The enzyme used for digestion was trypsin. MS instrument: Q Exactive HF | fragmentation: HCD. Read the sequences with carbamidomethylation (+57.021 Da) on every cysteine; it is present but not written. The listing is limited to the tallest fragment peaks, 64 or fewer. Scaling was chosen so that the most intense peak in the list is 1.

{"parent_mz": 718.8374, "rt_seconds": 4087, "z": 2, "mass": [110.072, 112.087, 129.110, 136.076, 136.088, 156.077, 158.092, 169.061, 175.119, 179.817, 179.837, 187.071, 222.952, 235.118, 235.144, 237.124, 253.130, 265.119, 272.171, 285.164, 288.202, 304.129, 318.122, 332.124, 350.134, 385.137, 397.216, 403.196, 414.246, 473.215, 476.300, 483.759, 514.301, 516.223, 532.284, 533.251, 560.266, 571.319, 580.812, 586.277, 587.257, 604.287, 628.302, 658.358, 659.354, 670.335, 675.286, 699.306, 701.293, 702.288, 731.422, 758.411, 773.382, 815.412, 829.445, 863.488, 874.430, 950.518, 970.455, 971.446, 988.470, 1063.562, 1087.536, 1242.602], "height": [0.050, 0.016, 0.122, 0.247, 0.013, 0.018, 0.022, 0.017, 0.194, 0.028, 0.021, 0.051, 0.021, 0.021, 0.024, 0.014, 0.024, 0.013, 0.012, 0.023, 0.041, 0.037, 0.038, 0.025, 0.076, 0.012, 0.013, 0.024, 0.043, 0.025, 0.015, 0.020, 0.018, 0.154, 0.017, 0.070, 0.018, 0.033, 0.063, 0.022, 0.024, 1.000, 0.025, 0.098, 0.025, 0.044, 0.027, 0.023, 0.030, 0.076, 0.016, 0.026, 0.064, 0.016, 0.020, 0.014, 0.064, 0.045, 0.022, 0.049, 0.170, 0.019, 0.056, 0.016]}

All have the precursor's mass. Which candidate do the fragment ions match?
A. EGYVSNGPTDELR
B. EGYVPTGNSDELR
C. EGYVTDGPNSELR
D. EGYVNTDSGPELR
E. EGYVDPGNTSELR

Option: D; peptide: EGYVNTDSGPELR. Counting the matched b and y ions gives 6 for A, 6 for B, 6 for C, 11 for D and 6 for E.

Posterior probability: 99%
Assigned peaks:
112.087 immonium R-17
136.076 immonium Y
158.092 y1-17
169.061 b2-18
175.119 y1
187.071 b2
288.202 y2
332.124 b3-18
350.134 b3
514.301 y4
571.319 y5
658.358 y6
773.382 y7
874.430 y8
970.455 y9-18
971.446 y9-17
988.470 y9
1087.536 y10